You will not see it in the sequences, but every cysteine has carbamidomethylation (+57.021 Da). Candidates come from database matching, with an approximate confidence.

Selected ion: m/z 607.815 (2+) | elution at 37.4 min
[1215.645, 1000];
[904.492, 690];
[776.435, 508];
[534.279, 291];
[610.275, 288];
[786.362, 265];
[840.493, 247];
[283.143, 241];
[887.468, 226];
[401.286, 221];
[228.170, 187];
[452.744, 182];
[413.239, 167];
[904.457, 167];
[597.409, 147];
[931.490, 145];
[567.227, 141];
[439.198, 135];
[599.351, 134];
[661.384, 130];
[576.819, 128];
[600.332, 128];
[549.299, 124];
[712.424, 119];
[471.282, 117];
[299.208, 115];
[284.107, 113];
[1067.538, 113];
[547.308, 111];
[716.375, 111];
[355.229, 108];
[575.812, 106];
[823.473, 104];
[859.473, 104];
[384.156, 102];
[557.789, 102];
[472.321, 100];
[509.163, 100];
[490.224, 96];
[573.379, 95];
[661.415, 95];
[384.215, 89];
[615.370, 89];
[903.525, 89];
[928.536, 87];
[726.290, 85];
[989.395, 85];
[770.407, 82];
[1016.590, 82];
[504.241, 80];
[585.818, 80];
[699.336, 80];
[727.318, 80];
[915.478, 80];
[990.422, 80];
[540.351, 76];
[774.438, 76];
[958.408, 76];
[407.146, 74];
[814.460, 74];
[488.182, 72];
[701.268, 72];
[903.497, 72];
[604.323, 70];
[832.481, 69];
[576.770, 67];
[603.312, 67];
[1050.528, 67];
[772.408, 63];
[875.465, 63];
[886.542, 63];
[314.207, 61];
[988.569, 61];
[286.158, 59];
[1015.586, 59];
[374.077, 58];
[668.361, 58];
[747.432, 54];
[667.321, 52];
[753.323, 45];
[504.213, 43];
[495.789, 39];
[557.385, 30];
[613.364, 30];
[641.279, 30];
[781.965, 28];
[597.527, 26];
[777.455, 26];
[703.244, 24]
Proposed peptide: FYQDM(+15.99)LLIR
Conf.: confident
Bond coverage: 6 of 8 | Protein: Pyruvate dehydrogenase E1 component subunit alpha (pdhA, A0A0H3C8U6) | Taxon: Caulobacter vibrioides | Precursor neutral mass: 1213.615 Da | Residues whose order the peaks leave open: L7-R9
Peaks accounted for: 401.286 (y(3)+) | 661.415 (y(5)+) | 776.435 (y(6)+) | 904.492 (y(7)+) | 452.744 (y(7)++) | 1067.538 (y(8)+) | 534.279 (y(8)++) | 439.198 (b(3)+) | 701.268 (b(5)+) | 597.409 (y(5)-CH4SO+) | 840.493 (y(7)-CH4SO+) | 887.468 (y(7)-NH3+) | 1050.528 (y(8)-NH3+) | 283.143 (a(2)+) | 575.812 (precursor-CH4SO++) | 504.213 (internal QDM(+15.99)L)

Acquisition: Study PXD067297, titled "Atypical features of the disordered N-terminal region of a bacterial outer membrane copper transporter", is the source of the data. Organism: Caulobacter vibrioides NA1000. Sample conditions: strain: NA1000; medium: PYE. Protease used: trypsin. These spectra were measured on timsTOF Pro.